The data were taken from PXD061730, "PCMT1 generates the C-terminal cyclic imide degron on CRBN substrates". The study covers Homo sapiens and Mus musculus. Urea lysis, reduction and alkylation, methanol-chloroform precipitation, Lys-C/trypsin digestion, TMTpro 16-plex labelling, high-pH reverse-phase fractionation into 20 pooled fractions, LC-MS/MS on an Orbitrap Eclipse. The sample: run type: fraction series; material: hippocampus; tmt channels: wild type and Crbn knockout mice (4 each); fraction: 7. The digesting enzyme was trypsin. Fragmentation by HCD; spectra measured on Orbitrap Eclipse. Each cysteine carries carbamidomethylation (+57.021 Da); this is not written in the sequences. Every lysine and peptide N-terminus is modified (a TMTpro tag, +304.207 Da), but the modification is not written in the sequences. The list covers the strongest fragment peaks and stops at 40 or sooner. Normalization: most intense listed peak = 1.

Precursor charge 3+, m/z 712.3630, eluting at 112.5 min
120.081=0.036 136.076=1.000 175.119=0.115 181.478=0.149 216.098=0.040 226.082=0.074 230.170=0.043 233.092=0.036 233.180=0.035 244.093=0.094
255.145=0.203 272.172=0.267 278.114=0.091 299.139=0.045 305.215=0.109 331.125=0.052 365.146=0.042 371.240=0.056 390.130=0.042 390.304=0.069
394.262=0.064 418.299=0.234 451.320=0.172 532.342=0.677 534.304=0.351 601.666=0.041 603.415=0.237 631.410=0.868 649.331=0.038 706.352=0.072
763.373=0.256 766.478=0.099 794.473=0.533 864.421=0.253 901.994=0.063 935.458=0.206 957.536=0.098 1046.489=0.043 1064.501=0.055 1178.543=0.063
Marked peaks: 136.076 [immonium Y] | 175.119 [y1] | 216.098 [internal-TGG] | 226.082 [internal-NE-H2O] | 244.093 [internal-NE] | 255.145 [y2-NH3] | 272.172 [y2] | 278.114 [internal-YN] | 305.215 [tag ion] | 331.125 [internal-TGGN[Deamidated]] | 371.240 [y3] | 390.304 [a1] | 418.299 [b1] | 532.342 [b2] | 534.304 [y4] | 603.415 [a3] | 631.410 [b3] | 649.331 [y5] | 706.352 [y6] | 763.373 [y7] | 766.478 [a4] | 794.473 [b4] | 864.421 [y8] | 935.458 [y9] | 957.536 [b5] | 1046.489 [y10-H2O] | 1064.501 [y10] | 1178.543 [y11]
Possible sequences:
* INVYYNEATGGN[Deamidated]YVPR (99%)
Mods: deamidation on N12
Bonds covered: 15 of 15
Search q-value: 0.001
Order taken from the database: none